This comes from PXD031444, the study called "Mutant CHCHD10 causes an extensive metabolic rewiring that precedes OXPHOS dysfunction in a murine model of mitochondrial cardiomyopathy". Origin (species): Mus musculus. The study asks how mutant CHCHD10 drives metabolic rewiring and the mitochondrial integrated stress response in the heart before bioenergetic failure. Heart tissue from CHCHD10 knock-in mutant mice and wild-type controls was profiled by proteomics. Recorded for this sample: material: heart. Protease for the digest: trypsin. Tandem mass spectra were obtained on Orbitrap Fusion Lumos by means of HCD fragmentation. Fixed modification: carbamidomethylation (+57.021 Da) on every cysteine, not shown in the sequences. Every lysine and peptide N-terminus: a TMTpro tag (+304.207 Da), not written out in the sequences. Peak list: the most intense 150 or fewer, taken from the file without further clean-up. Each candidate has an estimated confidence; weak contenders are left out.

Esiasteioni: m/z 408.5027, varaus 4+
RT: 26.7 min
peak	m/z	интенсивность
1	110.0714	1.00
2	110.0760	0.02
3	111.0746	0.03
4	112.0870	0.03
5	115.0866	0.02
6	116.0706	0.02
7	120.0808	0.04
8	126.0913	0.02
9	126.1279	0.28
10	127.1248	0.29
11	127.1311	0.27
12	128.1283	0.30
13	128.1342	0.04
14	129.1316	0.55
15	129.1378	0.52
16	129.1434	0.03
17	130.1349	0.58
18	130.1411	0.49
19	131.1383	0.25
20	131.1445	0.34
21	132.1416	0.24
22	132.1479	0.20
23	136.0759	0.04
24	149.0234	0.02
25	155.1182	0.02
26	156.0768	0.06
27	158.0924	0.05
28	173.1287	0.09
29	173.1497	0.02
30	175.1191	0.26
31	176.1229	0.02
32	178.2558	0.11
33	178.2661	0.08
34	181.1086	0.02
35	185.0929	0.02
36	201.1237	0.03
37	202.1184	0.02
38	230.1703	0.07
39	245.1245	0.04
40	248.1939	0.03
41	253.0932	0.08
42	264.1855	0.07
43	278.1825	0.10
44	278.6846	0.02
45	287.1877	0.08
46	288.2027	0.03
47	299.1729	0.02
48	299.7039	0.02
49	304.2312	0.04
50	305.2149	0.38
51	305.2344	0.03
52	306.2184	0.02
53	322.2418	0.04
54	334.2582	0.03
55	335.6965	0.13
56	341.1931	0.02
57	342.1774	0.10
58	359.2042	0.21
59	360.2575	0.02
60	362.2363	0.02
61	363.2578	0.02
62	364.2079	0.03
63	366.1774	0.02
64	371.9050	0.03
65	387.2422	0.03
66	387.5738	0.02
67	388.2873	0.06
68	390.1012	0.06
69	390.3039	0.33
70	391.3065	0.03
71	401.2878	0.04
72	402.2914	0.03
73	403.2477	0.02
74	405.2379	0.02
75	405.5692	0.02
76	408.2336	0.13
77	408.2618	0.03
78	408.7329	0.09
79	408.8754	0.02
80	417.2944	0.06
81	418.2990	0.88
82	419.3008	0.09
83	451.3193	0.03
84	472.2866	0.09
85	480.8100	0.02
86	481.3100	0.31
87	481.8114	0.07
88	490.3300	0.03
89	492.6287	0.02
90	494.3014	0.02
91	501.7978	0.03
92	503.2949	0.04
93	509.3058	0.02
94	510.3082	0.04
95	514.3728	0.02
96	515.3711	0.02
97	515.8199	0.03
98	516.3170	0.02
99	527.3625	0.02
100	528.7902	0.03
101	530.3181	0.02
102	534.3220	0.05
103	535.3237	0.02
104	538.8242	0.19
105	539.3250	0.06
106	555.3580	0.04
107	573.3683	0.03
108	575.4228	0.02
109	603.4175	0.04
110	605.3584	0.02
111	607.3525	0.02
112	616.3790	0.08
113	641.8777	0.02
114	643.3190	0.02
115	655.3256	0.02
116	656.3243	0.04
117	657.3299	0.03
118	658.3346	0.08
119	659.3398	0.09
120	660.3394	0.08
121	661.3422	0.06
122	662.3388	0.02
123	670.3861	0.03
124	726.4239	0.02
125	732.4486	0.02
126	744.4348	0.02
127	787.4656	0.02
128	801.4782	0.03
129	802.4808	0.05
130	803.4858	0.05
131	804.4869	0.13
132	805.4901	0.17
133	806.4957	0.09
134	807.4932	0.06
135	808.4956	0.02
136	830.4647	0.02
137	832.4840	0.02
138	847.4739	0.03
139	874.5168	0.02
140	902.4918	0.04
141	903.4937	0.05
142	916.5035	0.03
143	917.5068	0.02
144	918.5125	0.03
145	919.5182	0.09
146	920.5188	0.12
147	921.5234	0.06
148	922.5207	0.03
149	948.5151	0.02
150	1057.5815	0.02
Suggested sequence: LHN[Deamidated]GKLPSR - 99%
Monoisotopic mass: 1629.9812 Da
Matched intensity: 70%
Bond coverage: 7 of 8
Neutral mass: 1629.982 Da
Peak assignments: Imm-H 110.0714 | b1 418.2990 | tag reporter 130.1349 | tag reporter 129.1316 | tag reporter 129.1378 | tag reporter 130.1411 | tag ion 305.2149 | tag reporter 131.1445 | a1 390.3039 | y6++ 481.3100 | tag reporter 128.1283 | tag reporter 127.1248 | tag reporter 126.1279 | tag reporter 127.1311 | y1 175.1191 | tag reporter 131.1383 | tag reporter 132.1416 | y3 359.2042 | tag reporter 132.1479 | y7++ 538.8242 | b3++ 335.6965 | b2++ 278.1825 | y3-NH3 342.1774 | y4 472.2866 | b1 M+1 419.3008 | int(HN[Deamidated]) 253.0932 | y6++ M+1 481.8114 | y7++ M+1 539.3250 | y1-NH3 158.0924 | int(GKL) 603.4175 | tag reporter 128.1342 | b2 555.3580 | y2-NH3 245.1245 | Imm-R-NH3 112.0870 | b5+++ 387.2422 | b4++ 364.2079 | Imm-H M+1 111.0746 | int(GK) 490.3300 | b3 670.3861 | a1 M+1 391.3065 | tag reporter 129.1434 | y8++ 607.3525 | int(N[Deamidated]GK) 605.3584 | y8+++ 405.2379 | b2++ M+1 278.6846 | b5+++ M+1 387.5738 | int(PS) 185.0929 | tag ion M+1 306.2184 | y8+++ M+1 405.5692 | y3-H2O 341.1931 | y1 M+1 176.1229 | a2 527.3625